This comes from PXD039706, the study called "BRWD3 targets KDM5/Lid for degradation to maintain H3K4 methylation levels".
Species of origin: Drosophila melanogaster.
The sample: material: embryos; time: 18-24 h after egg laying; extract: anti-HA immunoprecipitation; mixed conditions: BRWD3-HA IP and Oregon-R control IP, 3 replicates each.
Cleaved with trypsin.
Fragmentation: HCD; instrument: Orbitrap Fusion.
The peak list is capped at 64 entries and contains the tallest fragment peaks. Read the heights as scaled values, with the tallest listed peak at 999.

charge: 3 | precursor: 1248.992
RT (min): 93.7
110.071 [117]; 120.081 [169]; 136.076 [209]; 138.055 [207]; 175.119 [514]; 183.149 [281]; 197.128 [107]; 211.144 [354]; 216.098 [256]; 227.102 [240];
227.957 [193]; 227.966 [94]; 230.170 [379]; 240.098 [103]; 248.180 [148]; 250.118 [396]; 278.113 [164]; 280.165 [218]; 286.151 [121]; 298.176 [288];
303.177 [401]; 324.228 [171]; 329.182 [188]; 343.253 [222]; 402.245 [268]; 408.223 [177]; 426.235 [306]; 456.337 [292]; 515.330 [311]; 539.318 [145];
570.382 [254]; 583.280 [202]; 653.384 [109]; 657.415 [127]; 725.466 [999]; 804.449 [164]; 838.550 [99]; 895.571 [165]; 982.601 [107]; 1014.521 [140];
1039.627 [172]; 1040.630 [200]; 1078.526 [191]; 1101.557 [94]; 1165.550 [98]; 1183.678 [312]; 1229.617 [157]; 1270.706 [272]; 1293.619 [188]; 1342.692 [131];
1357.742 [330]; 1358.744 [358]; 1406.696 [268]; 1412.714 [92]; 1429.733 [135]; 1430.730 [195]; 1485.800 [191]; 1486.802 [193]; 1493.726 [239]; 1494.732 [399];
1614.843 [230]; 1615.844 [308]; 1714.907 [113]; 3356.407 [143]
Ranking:
1. [TMT6plex]-LINSM[Oxidation]C[Carbamidomethyl]NSQLSPLSQLVEQSSGSGSGLPLLVQR (confidence 99%)
PTMs: a TMT 6/10/11-plex tag on the N-terminus, oxidation on M5 and carbamidomethylation on C6
Elemental formula: C155[13C]4H271N44[15N]O54S2
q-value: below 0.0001
Residues the ladder does not order: C6-N7, P12-V17, G22-S23, P28-L29
Marked peaks:
110.071 [117] [?]; 120.081 [169] [?]; 136.076 [209] [?]; 138.055 [207] [?]; 175.119 [514] [y1]; 183.149 [281] [PL-CO internal]; 197.128 [107] [?]; 211.144 [354] [PL internal]; 216.098 [256] [SQ internal]; 227.102 [240] [?];
227.957 [193] [?]; 227.966 [94] [?]; 230.170 [379] [cleaved tag]; 240.098 [103] [?]; 248.180 [148] [?]; 250.118 [396] [?]; 278.113 [164] [?]; 280.165 [218] [LSP-H2O internal]; 286.151 [121] [y2-NH3]; 298.176 [288] [LSP internal];
303.177 [401] [y2]; 324.228 [171] [LPL internal]; 329.182 [188] [SQL internal]; 343.253 [222] [b1]; 402.245 [268] [y3]; 408.223 [177] [?]; 426.235 [306] [QLSP internal]; 456.337 [292] [b2]; 515.330 [311] [y4]; 539.318 [145] [PLSQL internal];
570.382 [254] [b3]; 583.280 [202] [?]; 653.384 [109] [?]; 657.415 [127] [b4]; 725.466 [999] [y6]; 804.449 [164] [b5]; 838.550 [99] [y7]; 895.571 [165] [y8]; 982.601 [107] [y9]; 1014.521 [140] [b7-CH4SO];
1039.627 [172] [y10]; 1040.630 [200] [y10 13C]; 1078.526 [191] [b7]; 1101.557 [94] [b8-CH4SO]; 1165.550 [98] [b8]; 1183.678 [312] [y12]; 1229.617 [157] [b9-CH4SO]; 1270.706 [272] [y13]; 1293.619 [188] [b9]; 1342.692 [131] [b10-CH4SO];
1357.742 [330] [y14]; 1358.744 [358] [y14 13C]; 1406.696 [268] [b10]; 1412.714 [92] [?]; 1429.733 [135] [b11-CH4SO]; 1430.730 [195] [b11-CH4SO 13C]; 1485.800 [191] [y15]; 1486.802 [193] [y15 13C]; 1493.726 [239] [b11]; 1494.732 [399] [b11 13C];
1614.843 [230] [y16]; 1615.844 [308] [y16 13C]; 1714.907 [113] [?]; 3356.407 [143] [?]